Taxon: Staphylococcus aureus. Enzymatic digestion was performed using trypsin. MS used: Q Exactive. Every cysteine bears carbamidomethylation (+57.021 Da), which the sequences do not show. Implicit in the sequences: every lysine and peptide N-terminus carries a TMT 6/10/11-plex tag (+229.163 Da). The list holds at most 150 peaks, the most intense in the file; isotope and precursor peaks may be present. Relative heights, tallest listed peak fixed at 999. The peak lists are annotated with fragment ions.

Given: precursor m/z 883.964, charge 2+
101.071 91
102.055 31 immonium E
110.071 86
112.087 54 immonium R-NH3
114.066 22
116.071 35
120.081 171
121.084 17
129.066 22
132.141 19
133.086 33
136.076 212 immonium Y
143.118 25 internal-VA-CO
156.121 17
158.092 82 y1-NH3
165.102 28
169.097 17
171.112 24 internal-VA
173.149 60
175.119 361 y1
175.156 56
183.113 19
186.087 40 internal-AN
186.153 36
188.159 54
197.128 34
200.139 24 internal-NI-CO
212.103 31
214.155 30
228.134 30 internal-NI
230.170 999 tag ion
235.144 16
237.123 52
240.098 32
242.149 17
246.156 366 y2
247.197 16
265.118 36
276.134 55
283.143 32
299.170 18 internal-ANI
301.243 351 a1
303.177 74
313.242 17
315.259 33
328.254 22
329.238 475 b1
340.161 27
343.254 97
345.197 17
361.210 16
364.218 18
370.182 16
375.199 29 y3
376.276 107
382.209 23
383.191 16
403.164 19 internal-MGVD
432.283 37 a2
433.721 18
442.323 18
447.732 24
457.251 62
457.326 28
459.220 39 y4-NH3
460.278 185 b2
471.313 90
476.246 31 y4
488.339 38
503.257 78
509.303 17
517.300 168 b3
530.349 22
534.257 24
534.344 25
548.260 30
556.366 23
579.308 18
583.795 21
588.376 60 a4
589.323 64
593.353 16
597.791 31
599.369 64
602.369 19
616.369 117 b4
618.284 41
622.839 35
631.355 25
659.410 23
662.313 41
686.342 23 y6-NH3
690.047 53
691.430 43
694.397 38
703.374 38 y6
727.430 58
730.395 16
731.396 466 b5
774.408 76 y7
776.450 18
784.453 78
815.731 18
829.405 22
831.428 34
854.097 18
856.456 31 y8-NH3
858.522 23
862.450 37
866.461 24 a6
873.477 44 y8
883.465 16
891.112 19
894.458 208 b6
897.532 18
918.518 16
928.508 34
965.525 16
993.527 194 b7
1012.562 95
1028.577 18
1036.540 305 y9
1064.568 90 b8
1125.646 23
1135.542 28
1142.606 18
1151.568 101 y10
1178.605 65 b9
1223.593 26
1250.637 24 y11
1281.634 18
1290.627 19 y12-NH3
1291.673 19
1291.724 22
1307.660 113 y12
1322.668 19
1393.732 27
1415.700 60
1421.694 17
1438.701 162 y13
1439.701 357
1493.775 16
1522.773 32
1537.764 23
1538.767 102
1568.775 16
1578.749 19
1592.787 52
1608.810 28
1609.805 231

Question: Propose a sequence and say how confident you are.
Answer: {"VMGVDYVANITEAR": "99%"}